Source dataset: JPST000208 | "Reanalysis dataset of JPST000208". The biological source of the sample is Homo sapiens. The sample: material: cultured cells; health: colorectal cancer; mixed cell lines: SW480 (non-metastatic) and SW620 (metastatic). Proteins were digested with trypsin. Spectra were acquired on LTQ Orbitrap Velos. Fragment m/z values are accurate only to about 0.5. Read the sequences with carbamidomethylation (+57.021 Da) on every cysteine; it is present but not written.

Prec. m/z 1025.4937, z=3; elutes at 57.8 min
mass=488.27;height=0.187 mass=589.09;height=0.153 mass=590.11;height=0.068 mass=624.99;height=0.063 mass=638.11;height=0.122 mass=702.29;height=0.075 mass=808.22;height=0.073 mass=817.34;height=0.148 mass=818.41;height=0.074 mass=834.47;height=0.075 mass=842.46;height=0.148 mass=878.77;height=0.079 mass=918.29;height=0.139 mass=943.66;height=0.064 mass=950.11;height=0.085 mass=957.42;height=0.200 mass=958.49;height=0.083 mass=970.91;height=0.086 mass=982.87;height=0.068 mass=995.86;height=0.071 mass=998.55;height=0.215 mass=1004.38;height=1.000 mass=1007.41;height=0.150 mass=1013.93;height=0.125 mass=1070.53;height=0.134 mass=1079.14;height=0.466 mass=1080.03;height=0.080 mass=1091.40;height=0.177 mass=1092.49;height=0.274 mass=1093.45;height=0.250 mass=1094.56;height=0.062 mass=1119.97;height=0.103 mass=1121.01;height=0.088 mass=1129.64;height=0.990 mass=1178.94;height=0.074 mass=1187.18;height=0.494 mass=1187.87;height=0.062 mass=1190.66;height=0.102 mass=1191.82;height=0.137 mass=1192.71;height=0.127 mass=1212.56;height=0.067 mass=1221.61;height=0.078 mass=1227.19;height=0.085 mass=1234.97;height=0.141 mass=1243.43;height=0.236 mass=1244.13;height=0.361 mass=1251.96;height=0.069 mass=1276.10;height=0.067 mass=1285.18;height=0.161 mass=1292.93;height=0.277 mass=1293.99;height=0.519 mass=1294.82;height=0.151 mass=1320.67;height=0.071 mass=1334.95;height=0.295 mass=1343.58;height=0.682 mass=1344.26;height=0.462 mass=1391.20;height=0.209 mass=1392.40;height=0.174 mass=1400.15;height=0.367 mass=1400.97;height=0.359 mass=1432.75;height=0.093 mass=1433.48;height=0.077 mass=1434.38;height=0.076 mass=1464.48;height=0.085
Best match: M(ox)KLTVIDTPGFGDHINNENCWQPIMK
Confidence: fairly high
Other contenders: none in contention
Modifications: oxidation on M1; Formula: C134H208N36O41S3; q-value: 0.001; Protein: Septin-9 (SEPTIN9, Q9UHD8); Location: 356-381; Protein's organism: Homo sapiens; Precursor neutral mass: 3073.459 Da; Residues the ladder does not order: M1-K2, P9-D13, H14-I15, N16-Q22, P23-K26
Fragment matches: {"488.27": "y4", "589.09": "b5", "590.11": "b5 13C", "702.29": "b6", "817.34": "b7", "818.41": "b7 13C", "842.46": "y13(2+)", "918.29": "b8", "1079.14": "y18(2+)", "1129.64": "y19(2+)", "1187.18": "y20(2+)", "1243.43": "y21(2+)", "1292.93": "y22(2+)", "1293.99": "b22(2+)", "1343.58": "y23(2+)", "1400.15": "y24(2+)", "1433.48": "y11", "1434.38": "y11 13C", "1464.48": "b25(2+) or y25(2+)"}